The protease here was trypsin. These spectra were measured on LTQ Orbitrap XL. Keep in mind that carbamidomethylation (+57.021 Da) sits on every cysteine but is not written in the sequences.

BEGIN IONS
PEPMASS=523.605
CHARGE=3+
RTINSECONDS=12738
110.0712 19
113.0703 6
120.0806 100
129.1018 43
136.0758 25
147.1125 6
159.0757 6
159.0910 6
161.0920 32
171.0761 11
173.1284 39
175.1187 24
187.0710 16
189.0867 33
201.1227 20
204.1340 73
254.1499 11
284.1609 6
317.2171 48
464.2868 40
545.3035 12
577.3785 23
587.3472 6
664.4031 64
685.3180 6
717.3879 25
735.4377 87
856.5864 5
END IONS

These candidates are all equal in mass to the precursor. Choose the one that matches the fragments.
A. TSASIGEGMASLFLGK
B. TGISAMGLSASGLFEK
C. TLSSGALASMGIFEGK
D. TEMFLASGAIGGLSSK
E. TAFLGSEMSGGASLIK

The answer is A, TSASIGEGMASLFLGK. Per candidate, the matched b and y ions number 7 for A, 2 for B, 2 for C, 2 for D and 1 for E.

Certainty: high
Fragment matches: imm F = 120.0806, y1-H2O = 129.1018, y1 = 147.1125, internal SA = 159.0757, a2 = 161.0920, b2-H2O = 171.0761, internal SI-CO = 173.1284, internal GE = 187.0710, b2 = 189.0867, internal SI = 201.1227, y2 = 204.1340, y3 = 317.2171, y4 = 464.2868, y6 = 664.4031, b8-H2O = 685.3180, y7 = 735.4377